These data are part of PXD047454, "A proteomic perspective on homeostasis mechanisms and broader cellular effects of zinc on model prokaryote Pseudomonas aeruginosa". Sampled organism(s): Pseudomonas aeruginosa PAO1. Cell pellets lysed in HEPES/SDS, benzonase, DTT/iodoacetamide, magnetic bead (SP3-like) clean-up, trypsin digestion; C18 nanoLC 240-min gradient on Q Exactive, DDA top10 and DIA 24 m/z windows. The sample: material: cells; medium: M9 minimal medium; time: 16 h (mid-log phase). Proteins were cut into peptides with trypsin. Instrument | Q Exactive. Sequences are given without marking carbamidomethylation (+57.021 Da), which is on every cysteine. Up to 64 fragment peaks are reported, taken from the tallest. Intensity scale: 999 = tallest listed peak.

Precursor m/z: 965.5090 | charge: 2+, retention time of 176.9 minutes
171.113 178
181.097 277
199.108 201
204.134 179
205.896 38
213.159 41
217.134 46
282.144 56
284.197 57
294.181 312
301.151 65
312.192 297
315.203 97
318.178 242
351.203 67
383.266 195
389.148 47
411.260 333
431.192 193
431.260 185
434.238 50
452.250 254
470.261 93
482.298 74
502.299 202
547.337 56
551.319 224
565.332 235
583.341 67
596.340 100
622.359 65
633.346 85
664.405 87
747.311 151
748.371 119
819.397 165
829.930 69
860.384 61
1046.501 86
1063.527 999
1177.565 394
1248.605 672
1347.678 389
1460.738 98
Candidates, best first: {"IGTPTLVANPFADMALNGK": 0.99}
Formula: C86H140N22O26S; Intensity explained: 87%; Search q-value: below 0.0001; Protein match: Type IV pilus inner membrane component PilM (pilM, G3XD28); Protein positions: 311-329; Taxon: Pseudomonas aeruginosa; Neutral mass: 1929.003 Da
What each peak is: 171.11 is b2 | 181.10 is int TP-H2O | 199.11 is int TP | 204.13 is y2 | 213.16 is int LV | 284.20 is int LVA | 294.18 is int PTL-H2O | 301.15 is y3-NH3 | 312.19 is int PTL | 318.18 is y3 | 351.20 is b4-H2O | 389.15 is int ADMA | 411.26 is int PTLV | 431.19 is int PFAD | 431.26 is y4 | 452.25 is b5-H2O | 470.26 is b5 | 482.30 is int PTLVA | 502.30 is y5 | 565.33 is b6-H2O | 583.34 is b6 | 596.34 is int PTLVAN | 633.35 is y6 | 664.41 is b7-H2O | 748.37 is y7 | 819.40 is y8 | 829.93 is y16^2+ | 1046.50 is y10-NH3 | 1063.53 is y10 | 1177.57 is y11 | 1248.61 is y12 | 1347.68 is y13 | 1460.74 is y14